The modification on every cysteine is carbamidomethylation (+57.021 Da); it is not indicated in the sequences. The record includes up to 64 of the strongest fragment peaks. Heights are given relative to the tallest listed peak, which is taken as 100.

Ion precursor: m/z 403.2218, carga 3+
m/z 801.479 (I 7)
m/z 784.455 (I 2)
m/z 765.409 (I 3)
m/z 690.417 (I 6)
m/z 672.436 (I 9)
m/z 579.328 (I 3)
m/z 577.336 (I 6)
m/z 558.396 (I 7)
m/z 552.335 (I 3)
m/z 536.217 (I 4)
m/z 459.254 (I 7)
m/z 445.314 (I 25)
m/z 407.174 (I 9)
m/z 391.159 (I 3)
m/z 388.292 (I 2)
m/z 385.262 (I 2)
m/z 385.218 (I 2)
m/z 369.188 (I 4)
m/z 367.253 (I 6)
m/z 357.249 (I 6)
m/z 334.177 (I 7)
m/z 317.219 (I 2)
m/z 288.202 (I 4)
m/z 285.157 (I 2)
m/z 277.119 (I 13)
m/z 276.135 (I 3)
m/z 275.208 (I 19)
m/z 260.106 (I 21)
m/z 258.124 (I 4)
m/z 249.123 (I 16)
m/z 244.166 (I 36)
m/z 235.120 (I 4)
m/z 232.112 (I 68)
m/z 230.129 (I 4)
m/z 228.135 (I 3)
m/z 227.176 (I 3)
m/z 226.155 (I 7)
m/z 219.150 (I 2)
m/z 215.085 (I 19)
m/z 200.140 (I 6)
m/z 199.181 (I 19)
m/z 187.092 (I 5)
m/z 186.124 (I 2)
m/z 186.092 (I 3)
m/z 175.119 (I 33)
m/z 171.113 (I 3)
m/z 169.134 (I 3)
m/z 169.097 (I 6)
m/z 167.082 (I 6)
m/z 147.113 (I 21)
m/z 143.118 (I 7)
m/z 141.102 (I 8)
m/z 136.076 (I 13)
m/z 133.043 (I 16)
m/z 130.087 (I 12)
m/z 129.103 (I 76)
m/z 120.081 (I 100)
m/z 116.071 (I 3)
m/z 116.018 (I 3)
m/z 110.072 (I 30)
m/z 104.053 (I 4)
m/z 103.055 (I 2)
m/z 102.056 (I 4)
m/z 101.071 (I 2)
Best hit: CVFENLGLKK
Estimated probability: 0.99
Modified residues: only the fixed ones; Chemical formula: C54H90N14O15S; Precursor mass error: +0.4 ppm; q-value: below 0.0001; From protein: NADH-ubiquinone oxidoreductase 20.8 kDa subunit (B1O14.280, P21976); Position in protein: 122-131; Neutral mass: 1206.644 Da; Residues the ladder does not order: C1-V2
Peak identities:
m/z 801.479 (I 7) y7
m/z 784.455 (I 2) y7-NH3
m/z 765.409 (I 3) ?
m/z 690.417 (I 6) ?
m/z 672.436 (I 9) y6
m/z 579.328 (I 3) ?
m/z 577.336 (I 6) ?
m/z 558.396 (I 7) y5
m/z 552.335 (I 3) ?
m/z 536.217 (I 4) b4
m/z 459.254 (I 7) ?
m/z 445.314 (I 25) y4
m/z 407.174 (I 9) b3
m/z 391.159 (I 3) internal FEN
m/z 388.292 (I 2) y3
m/z 385.262 (I 2) ?
m/z 385.218 (I 2) ?
m/z 369.188 (I 4) ?
m/z 367.253 (I 6) ?
m/z 357.249 (I 6) ?
m/z 334.177 (I 7) ?
m/z 317.219 (I 2) ?
m/z 288.202 (I 4) ?
m/z 285.157 (I 2) internal NLG
m/z 277.119 (I 13) internal FE
m/z 276.135 (I 3) ?
m/z 275.208 (I 19) y2
m/z 260.106 (I 21) b2
m/z 258.124 (I 4) ?
m/z 249.123 (I 16) internal FE-CO
m/z 244.166 (I 36) ?
m/z 235.120 (I 4) ?
m/z 232.112 (I 68) a2
m/z 230.129 (I 4) ?
m/z 228.135 (I 3) internal NL
m/z 227.176 (I 3) ?
m/z 226.155 (I 7) ?
m/z 219.150 (I 2) ?
m/z 215.085 (I 19) ?
m/z 200.140 (I 6) internal NL-CO
m/z 199.181 (I 19) ?
m/z 187.092 (I 5) ?
m/z 186.124 (I 2) ?
m/z 186.092 (I 3) ?
m/z 175.119 (I 33) ?
m/z 171.113 (I 3) internal LG
m/z 169.134 (I 3) ?
m/z 169.097 (I 6) ?
m/z 167.082 (I 6) ?
m/z 147.113 (I 21) y1
m/z 143.118 (I 7) internal LG-CO
m/z 141.102 (I 8) ?
m/z 136.076 (I 13) ?
m/z 133.043 (I 16) a1
m/z 130.087 (I 12) y1-NH3
m/z 129.103 (I 76) y1-H2O
m/z 120.081 (I 100) immonium F
m/z 116.071 (I 3) ?
m/z 116.018 (I 3) ?
m/z 110.072 (I 30) ?
m/z 104.053 (I 4) ?
m/z 103.055 (I 2) ?
m/z 102.056 (I 4) immonium E
m/z 101.071 (I 2) ?

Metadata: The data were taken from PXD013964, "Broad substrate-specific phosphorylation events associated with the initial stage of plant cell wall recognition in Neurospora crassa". The sample originates from Neurospora crassa. Conditions of this sample: strain: FGSC 2489; genotype: wild type; medium: Vogel's salts, pre-grown on 2% sucrose; treatment: D-galacturonic acid + L-rhamnose; dose: 1 mM each; time: 2 minute. Digestion was done with trypsin. The instrument used was Q Exactive.